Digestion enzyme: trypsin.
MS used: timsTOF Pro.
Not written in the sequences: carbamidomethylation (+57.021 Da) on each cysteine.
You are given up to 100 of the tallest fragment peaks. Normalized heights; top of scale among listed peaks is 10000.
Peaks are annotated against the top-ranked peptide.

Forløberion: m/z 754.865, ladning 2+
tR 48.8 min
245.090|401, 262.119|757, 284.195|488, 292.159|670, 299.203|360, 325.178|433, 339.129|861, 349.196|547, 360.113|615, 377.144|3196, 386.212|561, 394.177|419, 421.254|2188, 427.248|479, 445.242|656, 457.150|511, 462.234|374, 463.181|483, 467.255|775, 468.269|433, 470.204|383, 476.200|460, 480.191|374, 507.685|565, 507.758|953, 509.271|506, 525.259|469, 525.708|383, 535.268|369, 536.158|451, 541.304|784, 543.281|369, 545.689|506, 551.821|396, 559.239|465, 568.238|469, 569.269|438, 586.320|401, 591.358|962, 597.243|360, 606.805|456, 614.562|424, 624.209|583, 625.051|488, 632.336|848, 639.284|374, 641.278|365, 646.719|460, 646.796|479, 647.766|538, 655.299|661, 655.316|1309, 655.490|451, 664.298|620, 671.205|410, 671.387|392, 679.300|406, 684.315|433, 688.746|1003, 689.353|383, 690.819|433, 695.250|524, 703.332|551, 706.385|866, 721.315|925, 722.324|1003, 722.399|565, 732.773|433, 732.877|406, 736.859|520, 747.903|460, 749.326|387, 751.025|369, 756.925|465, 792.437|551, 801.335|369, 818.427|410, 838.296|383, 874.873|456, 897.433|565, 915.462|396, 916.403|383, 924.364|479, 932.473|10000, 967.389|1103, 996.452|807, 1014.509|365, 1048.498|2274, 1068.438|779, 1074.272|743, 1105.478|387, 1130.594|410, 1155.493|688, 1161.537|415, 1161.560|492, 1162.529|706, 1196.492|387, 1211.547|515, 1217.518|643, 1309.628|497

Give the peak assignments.
421.254 y3; 591.358 y5; 706.385 y6; 932.473 y8; 1161.560 y10; 462.234 b4; 689.353 y6-NH3; 915.462 y8-NH3; 377.144 internal FND

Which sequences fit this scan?
TVFNDPEDAVFVR [99%]

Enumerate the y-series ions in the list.
y3, y5, y6, y8 and y10.